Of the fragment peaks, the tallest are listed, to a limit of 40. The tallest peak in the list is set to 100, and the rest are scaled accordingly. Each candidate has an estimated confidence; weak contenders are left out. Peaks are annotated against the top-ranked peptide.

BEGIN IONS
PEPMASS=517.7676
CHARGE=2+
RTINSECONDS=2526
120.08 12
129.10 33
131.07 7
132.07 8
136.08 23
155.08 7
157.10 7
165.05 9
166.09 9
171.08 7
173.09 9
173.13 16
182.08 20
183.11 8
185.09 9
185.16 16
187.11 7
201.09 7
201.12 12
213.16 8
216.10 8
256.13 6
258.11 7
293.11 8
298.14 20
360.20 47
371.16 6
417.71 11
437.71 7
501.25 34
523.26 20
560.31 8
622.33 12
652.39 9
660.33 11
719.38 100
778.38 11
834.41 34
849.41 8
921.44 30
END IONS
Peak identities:
y1 +Y: 182.08
y4 +NRA: 523.26
y5 +V: 622.33
y6 +P: 719.38
y6++: 360.20
y7 +D: 834.41
y7++: 417.71
y8 +S: 921.44
b2 +LS: 201.12
b2-H2O: 183.11
b3-H2O: 298.14
a2: 173.13
immonium Y: 136.08
Sequence: LSDPVNRAY (99%)
Share of listed intensity explained: 56%; Bonds covered: 6 of 8; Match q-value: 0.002; Source protein: Protein phosphatase 1F (PPM1F, P49593); Measured neutral mass: 1033.521 Da; Order taken from the database: N6-A8

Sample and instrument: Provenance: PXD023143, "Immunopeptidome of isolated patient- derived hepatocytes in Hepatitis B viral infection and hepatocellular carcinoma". The analysed material came from Homo sapiens. Recorded for this sample: extract: HLA-I bound peptides (immunoprecipitation). No protease was used to prepare these peptides. Spectra were acquired by HCD fragmentation; the instrument was Orbitrap Fusion Lumos.